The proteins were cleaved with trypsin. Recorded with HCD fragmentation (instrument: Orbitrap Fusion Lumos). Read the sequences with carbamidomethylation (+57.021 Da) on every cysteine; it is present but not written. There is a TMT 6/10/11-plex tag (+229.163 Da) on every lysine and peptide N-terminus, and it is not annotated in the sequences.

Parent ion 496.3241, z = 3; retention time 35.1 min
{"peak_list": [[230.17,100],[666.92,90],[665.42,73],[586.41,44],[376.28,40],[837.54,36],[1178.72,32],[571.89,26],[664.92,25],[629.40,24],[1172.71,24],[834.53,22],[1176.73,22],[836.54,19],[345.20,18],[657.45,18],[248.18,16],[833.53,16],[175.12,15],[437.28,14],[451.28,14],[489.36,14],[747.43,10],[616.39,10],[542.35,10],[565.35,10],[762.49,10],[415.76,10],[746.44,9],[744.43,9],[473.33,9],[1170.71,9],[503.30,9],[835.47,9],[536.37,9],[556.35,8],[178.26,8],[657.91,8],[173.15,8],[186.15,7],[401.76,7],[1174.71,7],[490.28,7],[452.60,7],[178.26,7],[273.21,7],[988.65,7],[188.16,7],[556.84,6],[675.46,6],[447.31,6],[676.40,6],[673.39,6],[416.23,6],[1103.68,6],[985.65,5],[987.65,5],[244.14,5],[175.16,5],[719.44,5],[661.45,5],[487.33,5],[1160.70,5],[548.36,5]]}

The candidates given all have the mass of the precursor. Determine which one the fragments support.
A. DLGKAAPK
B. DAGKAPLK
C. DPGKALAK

B
Matched b and y ions stand at 5 for A, 11 for B and 5 for C.

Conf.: 99%
Peak annotations:
tag ion 230.17
b1 345.20
y1 376.28
b4++ 415.76
b2 416.23
b5++ 451.28
y2 489.36
y6++ 536.37
b7++ 556.35
y7++ 571.89
y3 586.41
y4 657.45